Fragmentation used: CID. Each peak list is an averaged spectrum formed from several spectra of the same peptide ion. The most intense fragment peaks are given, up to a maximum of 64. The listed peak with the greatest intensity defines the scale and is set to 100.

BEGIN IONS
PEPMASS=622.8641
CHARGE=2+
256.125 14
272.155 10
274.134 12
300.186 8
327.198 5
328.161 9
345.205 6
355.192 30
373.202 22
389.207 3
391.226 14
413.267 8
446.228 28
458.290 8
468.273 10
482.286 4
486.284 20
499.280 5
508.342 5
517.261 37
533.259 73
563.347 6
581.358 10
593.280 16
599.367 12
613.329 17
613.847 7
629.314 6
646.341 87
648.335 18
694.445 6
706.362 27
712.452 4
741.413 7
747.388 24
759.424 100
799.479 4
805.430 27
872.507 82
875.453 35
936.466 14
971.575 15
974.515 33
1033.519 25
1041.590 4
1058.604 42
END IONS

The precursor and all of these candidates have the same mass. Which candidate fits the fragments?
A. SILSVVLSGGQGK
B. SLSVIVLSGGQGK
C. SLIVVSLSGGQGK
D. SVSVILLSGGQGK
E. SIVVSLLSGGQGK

D (SVSVILLSGGQGK). Matched b and y fragment ions: 9 for A, 9 for B, 9 for C, 14 for D and 11 for E.

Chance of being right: 99%
Labelled peaks: 256.125 -> b3-18, 274.134 -> b3, 300.186 -> internal-SVI, 345.205 -> a4, 355.192 -> b4-18, 373.202 -> b4, 389.207 -> y4, 413.267 -> internal-SVIL, 446.228 -> y5, 458.290 -> a5, 468.273 -> b5-18, 486.284 -> b5, 533.259 -> y6, 581.358 -> b6-18, 599.367 -> b6, 613.847 -> precursor-18(2+), 629.314 -> y7-17, 646.341 -> y7, 694.445 -> b7-18, 712.452 -> b7, 741.413 -> y8-18, 759.424 -> y8, 799.479 -> b8, 872.507 -> y9, 971.575 -> y10, 1058.604 -> y11